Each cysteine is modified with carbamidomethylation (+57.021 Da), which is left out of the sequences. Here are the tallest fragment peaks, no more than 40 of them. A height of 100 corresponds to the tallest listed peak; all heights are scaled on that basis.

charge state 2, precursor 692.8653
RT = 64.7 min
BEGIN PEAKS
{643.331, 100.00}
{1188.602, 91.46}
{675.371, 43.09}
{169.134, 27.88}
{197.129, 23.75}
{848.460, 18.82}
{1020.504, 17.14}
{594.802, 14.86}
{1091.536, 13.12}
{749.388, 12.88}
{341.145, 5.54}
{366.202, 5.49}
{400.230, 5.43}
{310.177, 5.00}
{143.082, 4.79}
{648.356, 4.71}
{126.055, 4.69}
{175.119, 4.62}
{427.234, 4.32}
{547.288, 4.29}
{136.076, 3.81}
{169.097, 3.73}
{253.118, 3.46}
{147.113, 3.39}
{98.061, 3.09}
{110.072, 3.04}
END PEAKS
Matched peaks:
643.33 y12++
1188.60 y11
169.13 a2
197.13 b2
848.46 y7
1020.50 y9
594.80 y11++
1091.54 y10
749.39 y6
341.15 internal PAGD
366.20 y6-H2O++
400.23 y3
648.36 y5
175.12 y1
547.29 y4
169.10 internal PA
ID: VPPAGDVTTFPQR (99%)
Modifications: none
Monoisotopic mass: 1383.7147 Da
Intensity explained: 82%
Cleavages seen: 10 of 12
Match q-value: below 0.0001
From protein: Lysosomal Pro-X carboxypeptidase (CHLRE_10g422150v5, A0A2K3D991)
Residues: 82-94
Organism: Chlamydomonas reinhardtii
Precursor neutral mass: 1383.716 Da
Residues the ladder does not order: G5-D6, P11-Q12

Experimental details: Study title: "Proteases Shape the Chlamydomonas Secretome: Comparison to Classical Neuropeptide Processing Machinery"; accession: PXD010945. Organism: Chlamydomonas reinhardtii. Experimental condition: material: soluble secretome of mating gametes; extract: SDS-PAGE gel slice, tryptic digest. Digestion protease: trypsin. These spectra were measured on Orbitrap Fusion.